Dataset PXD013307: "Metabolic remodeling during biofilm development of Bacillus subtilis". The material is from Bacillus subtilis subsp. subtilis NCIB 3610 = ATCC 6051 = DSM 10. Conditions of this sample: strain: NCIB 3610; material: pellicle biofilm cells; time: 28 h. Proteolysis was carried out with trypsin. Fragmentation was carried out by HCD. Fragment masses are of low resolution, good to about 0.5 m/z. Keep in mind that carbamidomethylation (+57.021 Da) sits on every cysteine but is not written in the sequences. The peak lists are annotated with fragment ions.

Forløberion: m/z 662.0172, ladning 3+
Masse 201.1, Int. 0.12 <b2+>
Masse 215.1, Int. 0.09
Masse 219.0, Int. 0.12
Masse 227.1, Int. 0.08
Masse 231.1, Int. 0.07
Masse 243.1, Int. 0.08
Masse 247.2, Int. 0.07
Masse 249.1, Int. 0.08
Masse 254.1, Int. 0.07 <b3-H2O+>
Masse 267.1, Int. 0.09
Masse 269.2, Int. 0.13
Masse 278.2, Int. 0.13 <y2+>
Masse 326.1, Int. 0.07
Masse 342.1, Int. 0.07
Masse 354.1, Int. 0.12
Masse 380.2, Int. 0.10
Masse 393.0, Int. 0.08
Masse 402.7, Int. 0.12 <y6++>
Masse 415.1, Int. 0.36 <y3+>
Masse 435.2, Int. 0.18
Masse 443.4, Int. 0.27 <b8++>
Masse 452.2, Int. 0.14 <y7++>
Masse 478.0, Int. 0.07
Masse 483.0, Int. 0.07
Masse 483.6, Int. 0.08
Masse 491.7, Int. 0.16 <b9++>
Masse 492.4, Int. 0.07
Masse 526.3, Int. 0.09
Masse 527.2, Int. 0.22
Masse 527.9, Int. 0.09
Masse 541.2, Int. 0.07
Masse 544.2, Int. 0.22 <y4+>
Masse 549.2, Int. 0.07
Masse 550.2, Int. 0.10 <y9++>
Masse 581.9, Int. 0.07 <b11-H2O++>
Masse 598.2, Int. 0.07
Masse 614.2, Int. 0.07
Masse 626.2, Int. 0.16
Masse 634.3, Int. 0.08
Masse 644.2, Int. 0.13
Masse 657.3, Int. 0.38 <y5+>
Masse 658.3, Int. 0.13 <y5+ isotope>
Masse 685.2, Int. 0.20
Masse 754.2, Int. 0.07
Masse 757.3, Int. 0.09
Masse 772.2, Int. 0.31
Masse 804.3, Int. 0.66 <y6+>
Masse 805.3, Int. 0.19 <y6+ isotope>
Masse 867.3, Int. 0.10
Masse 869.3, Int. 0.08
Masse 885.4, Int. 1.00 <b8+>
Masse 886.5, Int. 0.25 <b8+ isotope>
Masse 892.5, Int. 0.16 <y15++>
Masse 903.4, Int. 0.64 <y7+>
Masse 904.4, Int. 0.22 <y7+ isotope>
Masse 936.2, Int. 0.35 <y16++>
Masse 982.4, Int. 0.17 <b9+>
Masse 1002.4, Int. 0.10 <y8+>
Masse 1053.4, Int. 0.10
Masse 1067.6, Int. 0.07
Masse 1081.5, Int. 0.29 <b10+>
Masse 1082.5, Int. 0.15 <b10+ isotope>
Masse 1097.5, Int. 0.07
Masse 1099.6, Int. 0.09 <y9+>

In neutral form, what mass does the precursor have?
1983.030 Da. Working: subtract the proton mass 1.00728 from the m/z, then multiply by 3.

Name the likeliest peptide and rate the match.
  ISAIRDNDPVVFLEHMK (near certain)

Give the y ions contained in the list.
y2, y3, y4, y5, y6, y7, y8, y9, y15 and y16.